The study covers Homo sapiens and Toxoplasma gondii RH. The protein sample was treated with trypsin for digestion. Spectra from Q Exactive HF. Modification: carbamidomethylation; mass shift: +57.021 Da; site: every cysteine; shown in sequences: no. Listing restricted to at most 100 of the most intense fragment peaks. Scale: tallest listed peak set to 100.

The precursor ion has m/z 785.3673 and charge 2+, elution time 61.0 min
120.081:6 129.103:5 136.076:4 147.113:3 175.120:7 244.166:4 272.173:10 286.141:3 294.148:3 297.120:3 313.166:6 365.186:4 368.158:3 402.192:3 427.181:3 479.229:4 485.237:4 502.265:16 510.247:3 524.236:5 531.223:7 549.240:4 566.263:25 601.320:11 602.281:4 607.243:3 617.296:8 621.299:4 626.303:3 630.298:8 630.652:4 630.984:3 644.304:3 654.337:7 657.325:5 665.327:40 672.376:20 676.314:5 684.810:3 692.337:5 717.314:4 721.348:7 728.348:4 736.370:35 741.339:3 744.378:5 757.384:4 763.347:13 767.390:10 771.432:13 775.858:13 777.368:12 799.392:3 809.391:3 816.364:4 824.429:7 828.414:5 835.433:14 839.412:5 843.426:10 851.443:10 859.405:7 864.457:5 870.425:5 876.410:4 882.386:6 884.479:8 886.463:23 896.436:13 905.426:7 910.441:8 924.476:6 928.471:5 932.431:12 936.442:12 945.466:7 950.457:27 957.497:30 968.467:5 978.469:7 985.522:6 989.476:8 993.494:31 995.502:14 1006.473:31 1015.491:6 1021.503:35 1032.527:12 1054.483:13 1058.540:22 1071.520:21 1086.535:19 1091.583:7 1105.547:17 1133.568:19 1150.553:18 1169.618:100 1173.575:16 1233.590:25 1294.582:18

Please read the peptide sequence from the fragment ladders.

The 2+ precursor at m/z 785.3673 corresponds to a neutral mass of 1568.720 Da.

y ladder, starting at 19.018 for water plus a proton, read from the C-terminus:
y1 147.113: +128.095 = K
y2 294.148: +147.035 = M(+15.99)
y3 365.186: +71.038 = A
y4 479.229: +114.043 = N
y5 566.263: +87.034 = S
y6 665.327: +99.064 = V
y7 736.370: +71.043 = A
y8 835.433: +99.063 = V
y9 950.457: +115.024 = D
y10 1021.503: +71.046 = A
y11 1150.553: +129.050 = E
From the end of the y ladder to the whole peptide (MH+): 419.17 = residues left unassigned

That gives [419.17]EADVAVSNAM(ox)K; these steps do not settle the rest.

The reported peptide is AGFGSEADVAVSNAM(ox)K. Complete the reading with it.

- AGFGS: calculated 419.180, observed 419.17
The peptide's calculated mass is 1568.714 Da.

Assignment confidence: confident, 99%
Fragment annotation: y6+ at 665.327 | y7+ at 736.370 | y10+ at 1021.503 | y10-CH4SO+ at 957.497 | y9+ at 950.457 | y5+ at 566.263 | y9-CH4SO+ at 886.463 | y11+ at 1150.553 | y13+ at 1294.582 | y5-CH4SO+ at 502.265 | y12-CH4SO+ at 1173.575 | y8+ at 835.433 | y8-CH4SO+ at 771.432 | b6-H2O+ at 531.223 | y14++ at 721.348 | imm. F at 120.081 | y1-H2O+ at 129.103 | y4+ at 479.229 | b9-H2O+ at 816.364 | b6+ at 549.240 | y3+ at 365.186 | y15-NH3++ at 741.339 | y2+ at 294.148 | y1+ at 147.113 | int. ADV at 286.141